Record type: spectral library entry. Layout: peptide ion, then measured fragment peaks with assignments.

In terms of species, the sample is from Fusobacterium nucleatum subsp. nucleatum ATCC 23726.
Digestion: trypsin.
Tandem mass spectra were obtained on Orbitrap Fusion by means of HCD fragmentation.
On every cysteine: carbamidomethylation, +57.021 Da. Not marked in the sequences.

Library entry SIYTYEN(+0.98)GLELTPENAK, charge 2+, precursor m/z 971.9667
173.129|38 = a(2)
175.119|5
192.102|4
197.129|4 = LT-H2O internal
201.124|27 = b(2)
215.139|5 = LT internal
227.103|7 = PE internal
237.124|21 = YT-CO internal
247.108|14 = YT-H2O internal
265.119|25 = YT internal
293.114|7 = YE internal
315.167|7 = y(3)-NH3
319.166|6
332.194|16 = y(3)
341.146|12 = PEN internal
364.187|9 = b(3)
369.177|7
397.172|6
401.149|5
410.172|6
412.184|14 = PENA internal
415.183|5 = EN(+0.98)GL internal
429.214|4
447.225|14 = b(4)-H2O
461.237|5 = y(4)
465.235|7 = b(4)
513.231|5
514.233|6
540.279|5 = y(5)-H2O
541.264|11 = y(5)-NH3
558.289|100 = y(5)
659.337|29 = y(6)
772.421|11 = y(7)
901.463|9 = y(8)
1004.492|5
1071.568|10 = y(10)
1186.595|16 = y(11)
1218.624|7
1315.639|9 = y(12)
1478.704|5 = y(13)
Est. probability: 99%